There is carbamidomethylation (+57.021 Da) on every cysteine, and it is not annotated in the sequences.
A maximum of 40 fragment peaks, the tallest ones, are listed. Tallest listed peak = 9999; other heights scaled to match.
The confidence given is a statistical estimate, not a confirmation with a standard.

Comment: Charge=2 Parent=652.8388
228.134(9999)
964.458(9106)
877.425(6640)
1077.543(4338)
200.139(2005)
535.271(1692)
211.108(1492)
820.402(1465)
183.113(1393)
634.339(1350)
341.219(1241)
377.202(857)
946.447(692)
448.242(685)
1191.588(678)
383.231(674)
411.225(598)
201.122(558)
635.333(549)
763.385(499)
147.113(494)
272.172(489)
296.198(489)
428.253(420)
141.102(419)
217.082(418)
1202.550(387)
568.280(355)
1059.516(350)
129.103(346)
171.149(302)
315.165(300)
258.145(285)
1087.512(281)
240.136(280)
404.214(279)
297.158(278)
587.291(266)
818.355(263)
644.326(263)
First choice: LNLSGGEVSATEK
Estimated probability: 99%
Chemical formula: C54H93N15O22 | Monoisotopic mass: 1303.6620 Da | Cleavages seen: 11 of 12 | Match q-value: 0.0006 | From protein: Ectonucleotide pyrophosphatase/phosphodiesterase family member 3 (Enpp3, P97675) | Location: 593-605 | Species: Rattus norvegicus
Peak assignments:
228.134(9999) b2
964.458(9106) y10
877.425(6640) y9
1077.543(4338) y11
200.139(2005) a2
535.271(1692) y5
211.108(1492) b2-NH3
820.402(1465) y8
183.113(1393) internal LS-H2O
634.339(1350) y6
341.219(1241) b3
377.202(857) y3
946.447(692) y10-H2O
448.242(685) y4
1191.588(678) y12
383.231(674) ?
411.225(598) b4-NH3
201.122(558) internal LS
635.333(549) ?
763.385(499) y7
147.113(494) y1
272.172(489) ?
296.198(489) ?
428.253(420) b4
141.102(419) ?
217.082(418) ?
1202.550(387) ?
568.280(355) ?
1059.516(350) ?
129.103(346) y1-H2O
171.149(302) ?
315.165(300) internal NLS
258.145(285) y2-H2O
1087.512(281) ?
240.136(280) ?
404.214(279) ?
297.158(278) internal NLS-H2O
587.291(266) y12-H2O(2+)
818.355(263) ?
644.326(263) precursor-NH3(2+)

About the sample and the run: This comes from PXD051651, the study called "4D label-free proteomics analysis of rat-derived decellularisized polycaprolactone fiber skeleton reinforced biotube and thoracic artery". Organism(s): Rattus norvegicus. Decellularized scaffolds trypsin-digested; peptides separated on EASY-nLC 1000 nano-UHPLC, NSI ionization, analysed label-free (4D) on Orbitrap Exploris 480. Experimental condition: material: decellularized polycaprolactone fiber reinforced biotube. The protease used was trypsin. Fragmentation = HCD.